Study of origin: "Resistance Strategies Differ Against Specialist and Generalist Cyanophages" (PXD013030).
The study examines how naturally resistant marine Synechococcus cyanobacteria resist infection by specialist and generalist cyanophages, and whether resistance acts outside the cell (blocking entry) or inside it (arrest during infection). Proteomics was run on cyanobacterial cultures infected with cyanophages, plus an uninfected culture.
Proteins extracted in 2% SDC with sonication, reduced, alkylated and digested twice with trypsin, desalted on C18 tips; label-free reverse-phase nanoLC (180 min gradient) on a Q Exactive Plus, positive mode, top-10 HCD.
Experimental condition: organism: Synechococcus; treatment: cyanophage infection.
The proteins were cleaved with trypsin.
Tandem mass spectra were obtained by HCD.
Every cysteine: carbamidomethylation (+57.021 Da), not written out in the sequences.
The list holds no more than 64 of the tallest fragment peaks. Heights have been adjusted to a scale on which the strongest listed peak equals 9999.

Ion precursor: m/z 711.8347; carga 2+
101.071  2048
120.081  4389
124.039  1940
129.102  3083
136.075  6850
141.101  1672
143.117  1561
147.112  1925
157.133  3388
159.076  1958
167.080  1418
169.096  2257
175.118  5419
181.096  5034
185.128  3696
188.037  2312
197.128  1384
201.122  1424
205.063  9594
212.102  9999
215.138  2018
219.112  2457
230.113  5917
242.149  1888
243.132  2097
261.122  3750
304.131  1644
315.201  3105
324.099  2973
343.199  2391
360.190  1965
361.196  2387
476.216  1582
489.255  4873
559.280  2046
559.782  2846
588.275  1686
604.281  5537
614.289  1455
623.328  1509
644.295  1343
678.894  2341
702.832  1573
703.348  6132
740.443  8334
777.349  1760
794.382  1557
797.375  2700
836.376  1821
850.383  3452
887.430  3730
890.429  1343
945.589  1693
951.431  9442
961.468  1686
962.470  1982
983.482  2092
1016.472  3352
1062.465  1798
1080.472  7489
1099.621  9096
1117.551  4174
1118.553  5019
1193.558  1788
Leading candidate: ASALETM[Oxidation]VDGAWR
Probability: 0.99
Lower-ranked matches: none
Calculated monoisotopic mass: 1421.6609 Da | Error: -4.3 ppm | Cleavages seen: 10 of 12 | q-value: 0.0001 | Stretches of unproven order: A1-S2, G10-A11
Interpreted peaks: 159.076: b2+; 175.118: y1+; 212.102: b3-H2O+; 230.113: b3+; 315.201: a4+; 343.199: b4+; 361.196: y2+; 476.216: y8++; 489.255: y4+; 588.275: y10-H2O++; 604.281: y5+; 702.832: prec-H2O++; 703.348: y6+; 850.383: y7+; 887.430: y8-CH4SO+; 951.431: y8+; 1016.472: y9-CH4SO+; 1062.465: b11+; 1080.472: y9+; 1193.558: y10+